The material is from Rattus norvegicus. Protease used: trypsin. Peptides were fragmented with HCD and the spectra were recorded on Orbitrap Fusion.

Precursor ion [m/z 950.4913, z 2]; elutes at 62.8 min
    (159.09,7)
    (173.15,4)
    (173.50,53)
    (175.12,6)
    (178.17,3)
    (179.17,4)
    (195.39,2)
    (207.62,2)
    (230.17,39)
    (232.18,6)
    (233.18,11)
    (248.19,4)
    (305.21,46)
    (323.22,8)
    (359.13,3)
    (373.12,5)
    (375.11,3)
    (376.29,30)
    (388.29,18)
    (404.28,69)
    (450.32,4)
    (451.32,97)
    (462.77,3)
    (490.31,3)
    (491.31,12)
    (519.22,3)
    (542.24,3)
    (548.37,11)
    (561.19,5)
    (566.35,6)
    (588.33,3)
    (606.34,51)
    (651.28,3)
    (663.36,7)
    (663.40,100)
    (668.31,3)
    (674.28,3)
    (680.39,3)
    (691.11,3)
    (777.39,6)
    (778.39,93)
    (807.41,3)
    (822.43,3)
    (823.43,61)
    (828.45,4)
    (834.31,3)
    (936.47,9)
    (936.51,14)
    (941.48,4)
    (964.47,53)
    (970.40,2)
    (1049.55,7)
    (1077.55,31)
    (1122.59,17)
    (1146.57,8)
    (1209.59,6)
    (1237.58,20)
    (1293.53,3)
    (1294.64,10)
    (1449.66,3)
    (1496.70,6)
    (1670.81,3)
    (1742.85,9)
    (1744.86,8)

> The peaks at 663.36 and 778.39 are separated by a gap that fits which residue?
The peaks are 115.03 apart, matching aspartate (D) with residue mass 115.03.

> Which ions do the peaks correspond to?
159.09 immonium W
305.21 whole tag
359.13 int GDW
373.12 int C(+57.02)PD
375.11 int SDGD
376.29 a1
404.28 b1
451.32 y1
491.31 b2
566.35 y2
588.33 b3-H2O
606.34 b3
663.36 b4
663.40 y3
778.39 b5
823.43 y4
936.47 a6
936.51 y5
941.48 precursor-H2O^2
964.47 b6
1049.55 a7
1077.55 b7
1122.59 y6
1209.59 a8
1237.58 b8
1294.64 y8
1449.66 b10
1496.70 y10

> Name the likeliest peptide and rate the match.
{"(+304.21)-VSDGDWIC(+57.02)PDK(+304.21)": 0.99}

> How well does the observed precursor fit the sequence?
The error is -0.7 ppm relative to the theoretical m/z of 950.4919.

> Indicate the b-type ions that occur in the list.
b1, b2, b3, b4, b5, b6, b7, b8 and b10.

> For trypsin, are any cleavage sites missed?
None.

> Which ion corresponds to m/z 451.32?
What appears at m/z 451.32 is y1, namely the last residue (K), charge 1+.